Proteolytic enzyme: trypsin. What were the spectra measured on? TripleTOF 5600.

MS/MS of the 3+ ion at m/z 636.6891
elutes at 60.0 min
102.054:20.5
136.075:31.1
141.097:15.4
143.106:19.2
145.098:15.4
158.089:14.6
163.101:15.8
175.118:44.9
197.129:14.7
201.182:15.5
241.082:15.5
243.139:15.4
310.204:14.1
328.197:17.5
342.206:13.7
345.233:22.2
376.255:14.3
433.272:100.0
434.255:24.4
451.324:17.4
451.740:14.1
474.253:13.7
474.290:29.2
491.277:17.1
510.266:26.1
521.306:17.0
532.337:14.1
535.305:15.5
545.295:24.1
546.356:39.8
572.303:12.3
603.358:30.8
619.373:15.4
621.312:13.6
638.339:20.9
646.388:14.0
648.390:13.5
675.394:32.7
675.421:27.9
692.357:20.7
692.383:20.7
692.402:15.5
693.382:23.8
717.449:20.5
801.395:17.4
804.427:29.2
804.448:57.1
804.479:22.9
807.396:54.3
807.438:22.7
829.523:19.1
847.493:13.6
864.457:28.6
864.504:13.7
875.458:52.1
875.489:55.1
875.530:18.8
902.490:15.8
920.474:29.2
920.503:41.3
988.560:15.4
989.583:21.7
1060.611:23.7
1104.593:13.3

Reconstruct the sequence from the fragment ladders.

The precursor at m/z 636.6891 with charge 3+ has a neutral mass of 1907.045 Da.

y ions in order from the C-terminus, measured from water plus a proton (19.018):
y1 175.118: +156.100 = R
y? 545.295: +370.177 = a stretch of undetermined residues
y? 692.383: +147.088 = F
y? 807.396: +115.013 = D
y? 920.474: +113.078 = L/I
y? 1104.593: +184.119 = possibly A + L/I (order not shown)
From the final y ion to the whole peptide (MH+): 803.46 = a stretch of undetermined residues

b ions read from the N-terminal end; the starting point is a proton (1.007):
b1 433.272: +432.265 = Q with the terminal +304.21
b2 546.356: +113.084 = L/I
b3 675.394: +129.038 = E
b4 804.448: +129.054 = E
b5 875.489: +71.041 = A
b6 988.560: +113.071 = L/I

From these steps alone: (+304.21)-QLEEALLDF<370.177>R. L is written for L/I.

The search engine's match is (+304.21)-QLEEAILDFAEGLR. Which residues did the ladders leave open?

- AEGL: calculated 370.185, observed 370.177
Calculated mass 1907.031 Da; observed 1907.045 Da.

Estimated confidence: 0.99
Fragment ions: 102.05 E immonium | 175.12 y(1) | 328.20 y(3)-NH3 | 433.27 b(1) | 451.74 y(8)-H2O²⁺ | 545.30 y(5) | 546.36 b(2) | 675.39 b(3) | 692.38 y(6) | 804.45 b(4) | 807.40 y(7) | 875.49 b(5) | 902.49 y(8)-H2O | 920.47 y(8) | 988.56 b(6) | 1104.59 y(10)